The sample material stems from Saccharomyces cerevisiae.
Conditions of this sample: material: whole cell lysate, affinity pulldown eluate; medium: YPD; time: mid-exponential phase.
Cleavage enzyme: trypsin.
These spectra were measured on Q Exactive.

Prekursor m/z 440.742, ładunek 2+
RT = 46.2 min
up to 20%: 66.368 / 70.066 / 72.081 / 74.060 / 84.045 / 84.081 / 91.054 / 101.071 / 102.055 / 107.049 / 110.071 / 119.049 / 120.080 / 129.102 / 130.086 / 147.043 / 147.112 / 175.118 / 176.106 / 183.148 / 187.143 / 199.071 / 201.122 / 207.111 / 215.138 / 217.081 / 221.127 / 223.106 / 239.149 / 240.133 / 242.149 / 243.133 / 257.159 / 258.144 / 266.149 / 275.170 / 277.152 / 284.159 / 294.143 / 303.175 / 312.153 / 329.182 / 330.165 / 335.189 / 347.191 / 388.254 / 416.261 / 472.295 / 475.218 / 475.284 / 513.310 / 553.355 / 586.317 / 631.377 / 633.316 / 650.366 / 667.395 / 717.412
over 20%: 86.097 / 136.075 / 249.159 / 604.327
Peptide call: YIESLQK (prob. 99%)
Formula: C40H65N9O13
Calculated mass: 879.4702 Da
Bonds covered: 6 of 6
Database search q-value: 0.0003
From protein: Acetyl-CoA carboxylase (ACC1, Q00955)
Position in protein: 600-606
Taxon: Saccharomyces cerevisiae
Peak identities: 84.045 E-18 immonium; 84.081 K-17 immonium; 86.097 L/I immonium; 101.071 Q immonium; 102.055 E immonium; 129.102 y1-18; 130.086 y1-17; 136.075 Y immonium; 147.112 y1; 199.071 int(ES-18); 201.122 int(SL); 215.138 int(IE-28); 217.081 int(ES); 242.149 int(LQ); 243.133 int(IE); 249.159 a2; 257.159 y2-18; 258.144 y2-17; 275.170 y2; 277.152 b2; 312.153 int(IES-18); 329.182 int(SLQ); 330.165 int(IES); 388.254 y3; 475.218 b4-18; 475.284 y4; 586.317 y5-18; 604.327 y5; 717.412 y6